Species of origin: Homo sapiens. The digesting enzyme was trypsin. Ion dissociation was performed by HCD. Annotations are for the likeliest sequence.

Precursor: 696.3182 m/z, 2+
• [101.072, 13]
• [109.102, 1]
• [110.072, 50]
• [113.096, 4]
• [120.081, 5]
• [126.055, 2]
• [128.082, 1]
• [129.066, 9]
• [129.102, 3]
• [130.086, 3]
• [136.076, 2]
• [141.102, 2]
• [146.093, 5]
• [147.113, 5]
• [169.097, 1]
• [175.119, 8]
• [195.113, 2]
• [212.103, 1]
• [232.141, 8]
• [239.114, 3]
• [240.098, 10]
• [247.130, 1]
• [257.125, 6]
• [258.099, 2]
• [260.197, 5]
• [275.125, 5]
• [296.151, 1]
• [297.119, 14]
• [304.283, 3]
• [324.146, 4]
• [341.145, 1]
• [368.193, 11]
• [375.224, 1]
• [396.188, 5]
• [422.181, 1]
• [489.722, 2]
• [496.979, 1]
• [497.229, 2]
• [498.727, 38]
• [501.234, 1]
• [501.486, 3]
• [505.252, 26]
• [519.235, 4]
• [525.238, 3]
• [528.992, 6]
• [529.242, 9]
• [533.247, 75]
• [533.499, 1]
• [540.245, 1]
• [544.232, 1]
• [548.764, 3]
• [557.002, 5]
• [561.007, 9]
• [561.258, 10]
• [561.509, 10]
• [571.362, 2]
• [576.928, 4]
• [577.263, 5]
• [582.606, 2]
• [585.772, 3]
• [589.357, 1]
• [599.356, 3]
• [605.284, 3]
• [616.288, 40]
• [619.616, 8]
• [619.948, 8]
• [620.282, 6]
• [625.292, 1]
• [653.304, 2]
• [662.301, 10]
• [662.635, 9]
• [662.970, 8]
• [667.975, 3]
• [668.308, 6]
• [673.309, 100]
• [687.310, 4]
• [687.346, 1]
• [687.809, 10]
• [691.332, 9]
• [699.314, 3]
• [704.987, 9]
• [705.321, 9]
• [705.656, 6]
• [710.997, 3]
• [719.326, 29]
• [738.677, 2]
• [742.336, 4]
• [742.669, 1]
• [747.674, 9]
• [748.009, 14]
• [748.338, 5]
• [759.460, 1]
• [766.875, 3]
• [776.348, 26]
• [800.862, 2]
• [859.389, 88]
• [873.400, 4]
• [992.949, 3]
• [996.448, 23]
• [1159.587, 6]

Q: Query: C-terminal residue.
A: R = arginine.

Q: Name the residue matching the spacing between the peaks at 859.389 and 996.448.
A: The gap equals 137.059 and corresponds to histidine (H), which has a residue mass of 137.059.

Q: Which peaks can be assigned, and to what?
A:
- y1 +R, 175.119
- y3 +C(cam)S, 422.181
- y4 +P, 519.235
- y5 +P, 616.288
- y6 +G, 673.309
- y7 +W, 859.389
- y8 +H, 996.448
- y8^2, 498.727
- y10^2 +NV, 605.284
- b3 +(pyro)-QAN, 297.119
- b4 +V, 396.188
- b5 +H, 533.247
- b6 +W, 719.326
- b7 +G, 776.348
- b8 +P, 873.400
- y8-H2O^2, 489.722
- a4, 368.193
- a5, 505.252
- a6, 691.332
- parent-H2O^2, 687.310
- parent-NH3^2, 687.809
- PP internal, 195.113
- HW-CO internal, 296.151
- HW internal, 324.146
- Imm-Q, 101.072
- Imm-H, 110.072

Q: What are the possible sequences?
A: (pyro)-QANVHWGPPC(cam)SR
Confidence: 99%

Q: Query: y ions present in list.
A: y1, y3, y4, y5, y6, y7, y8 and y10.

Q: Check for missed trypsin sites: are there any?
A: The peptide contains none.